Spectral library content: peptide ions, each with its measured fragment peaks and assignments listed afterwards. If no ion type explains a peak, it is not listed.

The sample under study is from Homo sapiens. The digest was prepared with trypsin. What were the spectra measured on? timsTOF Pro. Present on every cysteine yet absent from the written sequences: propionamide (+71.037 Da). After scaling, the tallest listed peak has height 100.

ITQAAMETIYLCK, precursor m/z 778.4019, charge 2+
301.152/30% (internal TQA)
321.159/24% (y2)
325.191/40% (b3-H2O)
343.201/30% (b3)
372.191/20% (internal TQAA)
414.234/25% (b4)
434.245/29% (y3)
457.278/13% (a5)
468.249/15% (b5-NH3)
485.272/31% (b5)
597.308/65% (y4)
599.297/17% (b6-NH3)
616.313/32% (b6)
662.326/24% (y11-H2O++)
662.821/32% (y11-NH3++)
663.325/48% (y11-NH3++ isotope)
710.394/18% (y5)
811.442/59% (y6)
846.409/18% (b8)
940.485/78% (y7)
1071.518/55% (y8)
1142.557/100% (y9)
1213.599/55% (y10)
Assignment confidence: 99%

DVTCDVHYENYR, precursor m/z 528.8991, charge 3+
391.127/14% (internal TCD)
441.201/38% (y6++)
452.227/25% (y3)
490.201/7% (b4)
490.733/17% (y7++)
523.226/9% (p-NH3+++)
548.246/14% (y8++)
581.270/35% (y4)
635.273/27% (y9++)
676.792/11% (y10-H2O++)
685.792/44% (y10++)
744.334/100% (y5)
881.389/75% (y6)
980.456/29% (y7)
1095.480/17% (y8)
Assignment confidence: 99%